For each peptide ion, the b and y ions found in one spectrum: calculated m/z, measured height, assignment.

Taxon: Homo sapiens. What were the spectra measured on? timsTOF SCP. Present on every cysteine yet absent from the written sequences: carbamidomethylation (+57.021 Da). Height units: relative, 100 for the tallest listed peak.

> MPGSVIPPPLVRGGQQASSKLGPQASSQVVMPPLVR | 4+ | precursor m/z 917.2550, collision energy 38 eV
#1 mz:373.154 | ab:43 | label:b4
#2 mz:472.222 | ab:41 | label:b5
#3 mz:581.377 | ab:100 | label:y5
#4 mz:585.307 | ab:81 | label:b6
#5 mz:622.863 | ab:66 | label:b12^2
#6 mz:682.359 | ab:65 | label:b7
#7 mz:712.417 | ab:44 | label:y6
#8 mz:811.486 | ab:55 | label:y7
#9 mz:910.554 | ab:67 | label:y8
#10 mz:1212.677 | ab:35 | label:y11

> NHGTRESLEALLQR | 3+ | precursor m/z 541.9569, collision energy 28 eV
#1 mz:252.109 | ab:54 | label:b2
#2 mz:303.178 | ab:100 | label:y2
#3 mz:416.262 | ab:82 | label:y3
#4 mz:512.744 | ab:60 | label:b9^2
#5 mz:529.346 | ab:43 | label:y4
#6 mz:548.263 | ab:74 | label:b10^2
#7 mz:600.383 | ab:50 | label:y5
#8 mz:604.805 | ab:52 | label:b11^2
#9 mz:658.370 | ab:73 | label:y11^2
#10 mz:686.881 | ab:85 | label:y12^2
#11 mz:695.322 | ab:42 | label:b6
#12 mz:729.425 | ab:21 | label:y6

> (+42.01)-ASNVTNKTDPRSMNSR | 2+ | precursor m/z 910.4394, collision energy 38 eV
#1 mz:315.130 | ab:100 | label:b3
#2 mz:414.198 | ab:100 | label:b4
#3 mz:515.246 | ab:77 | label:b5
#4 mz:594.266 | ab:44 | label:y5
#5 mz:847.420 | ab:73 | label:y7
#6 mz:973.458 | ab:83 | label:b9

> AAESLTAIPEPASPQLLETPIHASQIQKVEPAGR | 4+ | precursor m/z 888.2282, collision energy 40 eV
#1 mz:359.156 | ab:66 | label:b4
#2 mz:400.230 | ab:41 | label:y4
#3 mz:472.240 | ab:39 | label:b5
#4 mz:499.293 | ab:62 | label:y9^2
#5 mz:573.288 | ab:55 | label:b6
#6 mz:642.357 | ab:100 | label:y12^2
#7 mz:644.325 | ab:67 | label:b7
#8 mz:756.436 | ab:27 | label:y7
#9 mz:757.409 | ab:43 | label:b8
#10 mz:866.479 | ab:22 | label:y16^2
#11 mz:884.495 | ab:38 | label:y8
#12 mz:931.000 | ab:39 | label:y17^2
#13 mz:1156.640 | ab:55 | label:y21^2

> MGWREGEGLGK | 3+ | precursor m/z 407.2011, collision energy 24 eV
#1 mz:345.177 | ab:23 | label:y7^2
#2 mz:374.240 | ab:34 | label:y4
#3 mz:531.250 | ab:27 | label:b4
#4 mz:544.778 | ab:100 | label:y10^2
#5 mz:560.304 | ab:35 | label:y6
#6 mz:689.346 | ab:10 | label:y7
#7 mz:845.448 | ab:22 | label:y8
#8 mz:903.378 | ab:49 | label:b8

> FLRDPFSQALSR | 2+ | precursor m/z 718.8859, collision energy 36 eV
#1 mz:261.160 | ab:26 | label:b2
#2 mz:262.151 | ab:32 | label:y2
#3 mz:375.235 | ab:100 | label:y3
#4 mz:417.261 | ab:50 | label:b3
#5 mz:532.288 | ab:61 | label:b4
#6 mz:661.363 | ab:26 | label:y6
#7 mz:776.409 | ab:57 | label:b6
#8 mz:808.431 | ab:14 | label:y7
#9 mz:905.484 | ab:32 | label:y8
#10 mz:1020.511 | ab:43 | label:y9

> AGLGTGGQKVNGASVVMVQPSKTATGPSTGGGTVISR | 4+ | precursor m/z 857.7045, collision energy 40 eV
#1 mz:457.241 | ab:39 | label:b6
#2 mz:474.303 | ab:43 | label:y4
#3 mz:556.296 | ab:71 | label:b13^2
#4 mz:595.312 | ab:100 | label:y13^2
#5 mz:599.812 | ab:62 | label:b14^2
#6 mz:632.373 | ab:49 | label:y6
#7 mz:689.394 | ab:60 | label:y7
#8 mz:698.881 | ab:22 | label:b16^2
#9 mz:746.416 | ab:65 | label:y8
#10 mz:837.444 | ab:90 | label:y18^2
#11 mz:934.495 | ab:26 | label:y10
#12 mz:951.008 | ab:80 | label:y20^2
#13 mz:1066.062 | ab:57 | label:y22^2

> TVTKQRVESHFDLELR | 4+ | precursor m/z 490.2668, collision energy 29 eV
#1 mz:201.123 | ab:22 | label:b2
#2 mz:288.203 | ab:46 | label:y2
#3 mz:302.171 | ab:44 | label:b3
#4 mz:396.716 | ab:70 | label:y6^2
#5 mz:407.251 | ab:39 | label:b7^2
#6 mz:417.246 | ab:59 | label:y3
#7 mz:430.266 | ab:63 | label:b4
#8 mz:465.246 | ab:60 | label:y7^2
#9 mz:471.772 | ab:26 | label:b8^2
#10 mz:508.762 | ab:75 | label:y8^2
#11 mz:515.288 | ab:63 | label:b9^2
#12 mz:530.330 | ab:100 | label:y4
#13 mz:573.283 | ab:46 | label:y9^2
#14 mz:583.817 | ab:35 | label:b10^2
#15 mz:622.817 | ab:51 | label:y10^2
#16 mz:645.357 | ab:68 | label:y5
#17 mz:657.352 | ab:15 | label:b11^2
#18 mz:714.426 | ab:64 | label:b6
#19 mz:764.897 | ab:46 | label:y12^2
#20 mz:792.425 | ab:86 | label:y6
#21 mz:828.944 | ab:36 | label:y13^2
#22 mz:879.468 | ab:41 | label:y14^2
#23 mz:929.484 | ab:44 | label:y7

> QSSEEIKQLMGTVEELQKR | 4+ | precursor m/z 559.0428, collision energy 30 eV
#1 mz:303.214 | ab:79 | label:y2
#2 mz:401.725 | ab:68 | label:y6^2
#3 mz:431.272 | ab:61 | label:y3
#4 mz:432.173 | ab:60 | label:b4
#5 mz:501.783 | ab:59 | label:y8^2
#6 mz:522.272 | ab:89 | label:b9^2
#7 mz:530.293 | ab:48 | label:y9^2
#8 mz:544.357 | ab:100 | label:y4
#9 mz:561.215 | ab:31 | label:b5
#10 mz:595.814 | ab:99 | label:y10^2
#11 mz:652.356 | ab:49 | label:y11^2
#12 mz:673.399 | ab:51 | label:y5
#13 mz:802.442 | ab:59 | label:y6
#14 mz:901.496 | ab:33 | label:y15^2
#15 mz:901.510 | ab:65 | label:y7
#16 mz:1059.579 | ab:63 | label:y9
#17 mz:1190.620 | ab:41 | label:y10

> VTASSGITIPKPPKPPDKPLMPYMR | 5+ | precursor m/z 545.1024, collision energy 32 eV
#1 mz:272.160 | ab:59 | label:b3
#2 mz:283.641 | ab:70 | label:y4^2
#3 mz:306.159 | ab:43 | label:y2
#4 mz:349.162 | ab:63 | label:y5^2
#5 mz:446.225 | ab:52 | label:b5
#6 mz:454.230 | ab:59 | label:y7^2
#7 mz:469.223 | ab:22 | label:y3
#8 mz:518.278 | ab:83 | label:y8^2
#9 mz:566.276 | ab:56 | label:y4
#10 mz:624.317 | ab:91 | label:y10^2
#11 mz:672.844 | ab:100 | label:y11^2
#12 mz:697.316 | ab:9 | label:y5
#13 mz:810.400 | ab:66 | label:y6
#14 mz:833.944 | ab:85 | label:y14^2
#15 mz:907.453 | ab:11 | label:y7
#16 mz:956.549 | ab:45 | label:b19^2
#17 mz:1035.548 | ab:21 | label:y8
#18 mz:1078.611 | ab:9 | label:b21^2

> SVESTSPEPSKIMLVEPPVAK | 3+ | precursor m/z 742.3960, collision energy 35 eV
#1 mz:316.150 | ab:20 | label:b3
#2 mz:317.218 | ab:30 | label:y3
#3 mz:403.182 | ab:31 | label:b4
#4 mz:414.271 | ab:68 | label:y4
#5 mz:426.763 | ab:33 | label:y8^2
#6 mz:492.283 | ab:43 | label:y9^2
#7 mz:504.230 | ab:24 | label:b5
#8 mz:511.324 | ab:100 | label:y5
#9 mz:565.272 | ab:33 | label:b11^2
#10 mz:591.262 | ab:51 | label:b6
#11 mz:612.873 | ab:43 | label:y11^2
#12 mz:640.366 | ab:20 | label:y6
#13 mz:687.334 | ab:43 | label:b13^2
#14 mz:704.915 | ab:32 | label:y13^2
#15 mz:739.435 | ab:42 | label:y7
#16 mz:743.877 | ab:50 | label:b14^2
#17 mz:769.437 | ab:39 | label:y14^2
#18 mz:817.357 | ab:29 | label:b8
#19 mz:817.963 | ab:29 | label:y15^2
#20 mz:852.519 | ab:23 | label:y8
#21 mz:861.479 | ab:10 | label:y16^2
#22 mz:912.003 | ab:19 | label:y17^2
#23 mz:955.519 | ab:35 | label:y18^2
#24 mz:983.559 | ab:19 | label:y9
#25 mz:1020.040 | ab:15 | label:y19^2
#26 mz:1096.643 | ab:17 | label:y10
#27 mz:1129.537 | ab:4 | label:b11
#28 mz:1242.621 | ab:9 | label:b12

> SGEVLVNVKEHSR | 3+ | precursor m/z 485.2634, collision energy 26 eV
#1 mz:262.151 | ab:22 | label:y2
#2 mz:274.103 | ab:32 | label:b3
#3 mz:328.677 | ab:30 | label:y5^2
#4 mz:373.172 | ab:20 | label:b4
#5 mz:378.212 | ab:27 | label:y6^2
#6 mz:399.210 | ab:30 | label:y3
#7 mz:435.233 | ab:36 | label:y7^2
#8 mz:484.767 | ab:29 | label:y8^2
#9 mz:486.256 | ab:15 | label:b5
#10 mz:528.253 | ab:100 | label:y4
#11 mz:528.290 | ab:15 | label:b10^2
#12 mz:541.309 | ab:51 | label:y9^2
#13 mz:590.844 | ab:56 | label:y10^2
#14 mz:640.336 | ab:28 | label:b12^2
#15 mz:655.365 | ab:23 | label:y11^2
#16 mz:656.347 | ab:90 | label:y5
#17 mz:683.875 | ab:22 | label:y12^2
#18 mz:755.416 | ab:20 | label:y6
#19 mz:869.459 | ab:39 | label:y7
#20 mz:968.527 | ab:16 | label:y8
#21 mz:1081.611 | ab:13 | label:y9

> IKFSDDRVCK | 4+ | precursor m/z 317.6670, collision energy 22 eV
#1 mz:307.143 | ab:54 | label:y2
#2 mz:339.174 | ab:100 | label:y5^2
#3 mz:562.313 | ab:33 | label:y4
#4 mz:677.340 | ab:69 | label:y5
#5 mz:792.367 | ab:67 | label:y6
#6 mz:879.399 | ab:70 | label:y7

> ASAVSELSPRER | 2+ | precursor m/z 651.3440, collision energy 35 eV
#1 mz:230.114 | ab:53 | label:b3
#2 mz:304.162 | ab:100 | label:y2
#3 mz:329.182 | ab:69 | label:b4
#4 mz:416.214 | ab:37 | label:b5
#5 mz:557.315 | ab:39 | label:y4
#6 mz:644.347 | ab:61 | label:y5
#7 mz:658.341 | ab:81 | label:b7
#8 mz:757.432 | ab:35 | label:y6
#9 mz:886.474 | ab:52 | label:y7
#10 mz:973.506 | ab:61 | label:y8